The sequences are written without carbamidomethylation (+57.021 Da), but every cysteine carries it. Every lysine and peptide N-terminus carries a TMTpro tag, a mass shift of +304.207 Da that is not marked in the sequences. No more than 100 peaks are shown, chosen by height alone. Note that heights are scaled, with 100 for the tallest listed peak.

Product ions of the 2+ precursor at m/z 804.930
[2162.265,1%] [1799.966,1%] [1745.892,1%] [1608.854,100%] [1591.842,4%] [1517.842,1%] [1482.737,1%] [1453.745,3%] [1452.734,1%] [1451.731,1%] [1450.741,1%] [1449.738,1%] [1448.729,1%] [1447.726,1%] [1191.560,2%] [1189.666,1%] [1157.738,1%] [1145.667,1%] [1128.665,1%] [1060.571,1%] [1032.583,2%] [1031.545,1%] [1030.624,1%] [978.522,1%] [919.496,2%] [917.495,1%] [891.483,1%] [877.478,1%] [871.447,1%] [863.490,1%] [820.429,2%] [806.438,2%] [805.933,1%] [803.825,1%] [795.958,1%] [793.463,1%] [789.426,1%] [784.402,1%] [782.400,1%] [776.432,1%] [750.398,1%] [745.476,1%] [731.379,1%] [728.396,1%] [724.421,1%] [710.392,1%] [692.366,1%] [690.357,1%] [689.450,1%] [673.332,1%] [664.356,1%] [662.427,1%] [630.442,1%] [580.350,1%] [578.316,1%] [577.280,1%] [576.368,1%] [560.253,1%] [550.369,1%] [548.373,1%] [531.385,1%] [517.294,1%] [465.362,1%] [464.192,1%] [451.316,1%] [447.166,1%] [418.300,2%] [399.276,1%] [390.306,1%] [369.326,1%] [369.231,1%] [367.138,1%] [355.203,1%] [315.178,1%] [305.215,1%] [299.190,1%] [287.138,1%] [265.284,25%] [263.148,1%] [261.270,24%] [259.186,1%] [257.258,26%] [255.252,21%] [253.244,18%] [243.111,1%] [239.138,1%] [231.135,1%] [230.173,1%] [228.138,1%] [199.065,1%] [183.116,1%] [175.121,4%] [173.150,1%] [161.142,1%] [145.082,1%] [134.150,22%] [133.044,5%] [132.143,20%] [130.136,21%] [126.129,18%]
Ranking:
- ICNQVLICER - fairly high
Mods: only the fixed ones
Chemical formula: C61[13C]7H118N18[15N]2O20S2
Calculated mass: 1607.8448 Da
Share of listed intensity explained: 57%
Backbone bonds with an ion: 8 of 9
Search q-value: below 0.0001
Order taken from the database: C8-E9
Peak identities: 126.129 tag reporter, 130.136 tag reporter, 132.143 tag reporter, 133.044 immonium C(cam), 134.150 tag reporter, 175.121 y1, 287.138 y2-NH3, 305.215 whole tag, 390.306 a1, 418.300 b1, 447.166 y3-NH3, 464.192 y3, 560.253 y4-NH3, 577.280 y4, 673.332 y5-NH3, 690.357 y5, 692.366 b3, 789.426 y6, 820.429 b4, 917.495 y7, 919.496 b5, 1031.545 y8, 1032.583 b6, 1145.667 b7, 1191.560 y9, 1608.854 parent

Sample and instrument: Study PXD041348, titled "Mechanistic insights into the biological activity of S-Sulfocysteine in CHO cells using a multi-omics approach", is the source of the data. Sample organism: Cricetulus griseus. Sample details: run type: fraction series; strain: CHO-K1 GS; material: cells; extract: tryptic peptides, high pH reversed-phase fraction; fraction: fraction 3. Cleaved with trypsin. Note that the instrument was timsTOF Pro.